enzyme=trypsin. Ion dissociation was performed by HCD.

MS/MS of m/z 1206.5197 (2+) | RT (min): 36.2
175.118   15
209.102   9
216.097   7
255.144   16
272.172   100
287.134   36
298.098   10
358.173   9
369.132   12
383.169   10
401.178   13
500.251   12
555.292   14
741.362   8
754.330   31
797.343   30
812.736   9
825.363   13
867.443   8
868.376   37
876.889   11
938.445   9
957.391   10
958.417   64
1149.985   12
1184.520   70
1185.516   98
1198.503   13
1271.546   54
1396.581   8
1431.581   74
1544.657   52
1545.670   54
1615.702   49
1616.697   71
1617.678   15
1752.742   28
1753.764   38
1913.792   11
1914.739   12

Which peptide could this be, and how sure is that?
- [Carbamyl]-ATGQVC[Carbamidomethyl]HALC[Carbamidomethyl]SPEGC[Carbamidomethyl]WGPEPR (0.99)

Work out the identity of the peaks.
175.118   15 [y1]
209.102   9 [internal HA]
216.097   7 [b2]
255.144   16 [y2-17]
272.172   100 [y2]
287.134   36 [internal TGQ]
298.098   10 [internal C[Carbamidomethyl]H]
358.173   9 [?]
369.132   12 [internal C[Carbamidomethyl]HA]
383.169   10 [b4-18]
401.178   13 [b4]
500.251   12 [b5]
555.292   14 [y5]
741.362   8 [y6]
754.330   31 [?]
797.343   30 [b7]
812.736   9 [?]
825.363   13 [?]
867.443   8 [?]
868.376   37 [b8]
876.889   11 [y15^2+]
938.445   9 [?]
957.391   10 [?]
958.417   64 [y8]
1149.985   12 [?]
1184.520   70 [y10]
1185.516   98 [y10 iso1]
1198.503   13 [?]
1271.546   54 [y11]
1396.581   8 [?]
1431.581   74 [y12]
1544.657   52 [y13]
1545.670   54 [y13 iso1]
1615.702   49 [y14]
1616.697   71 [y14 iso1]
1617.678   15 [?]
1752.742   28 [y15]
1753.764   38 [?]
1913.792   11 [?]
1914.739   12 [b17]